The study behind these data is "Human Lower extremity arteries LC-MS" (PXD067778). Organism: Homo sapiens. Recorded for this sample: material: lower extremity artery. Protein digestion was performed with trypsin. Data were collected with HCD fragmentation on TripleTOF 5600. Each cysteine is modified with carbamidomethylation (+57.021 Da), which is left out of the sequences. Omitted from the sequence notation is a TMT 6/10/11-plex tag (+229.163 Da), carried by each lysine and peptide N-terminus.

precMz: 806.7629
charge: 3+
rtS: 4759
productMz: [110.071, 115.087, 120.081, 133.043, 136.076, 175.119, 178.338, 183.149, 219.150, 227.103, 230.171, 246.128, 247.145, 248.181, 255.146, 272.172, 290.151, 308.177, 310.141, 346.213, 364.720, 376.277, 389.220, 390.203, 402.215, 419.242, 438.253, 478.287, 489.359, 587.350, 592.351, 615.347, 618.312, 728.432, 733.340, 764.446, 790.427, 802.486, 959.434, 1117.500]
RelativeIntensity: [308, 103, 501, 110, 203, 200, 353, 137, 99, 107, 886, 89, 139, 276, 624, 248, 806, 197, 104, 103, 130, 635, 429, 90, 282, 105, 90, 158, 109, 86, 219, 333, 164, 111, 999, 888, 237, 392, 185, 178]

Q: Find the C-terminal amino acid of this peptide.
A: K, that is, lysine.

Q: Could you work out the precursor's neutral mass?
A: 2417.267 Da, which is the difference m/z − 1.00728 multiplied by 3.

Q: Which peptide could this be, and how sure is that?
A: CVEDPETGLCLLPLTDK, 0.99

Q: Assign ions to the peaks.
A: immonium C(cam) 133.04, intact tag 230.17, y_1 376.28, b_1 390.20, y_3 592.35, b_3 618.31, b_4 733.34, y_5 802.49, b_6 959.43, b_8 1117.50

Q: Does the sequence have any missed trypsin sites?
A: None.

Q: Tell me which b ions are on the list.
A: b1, b3, b4, b6 and b8.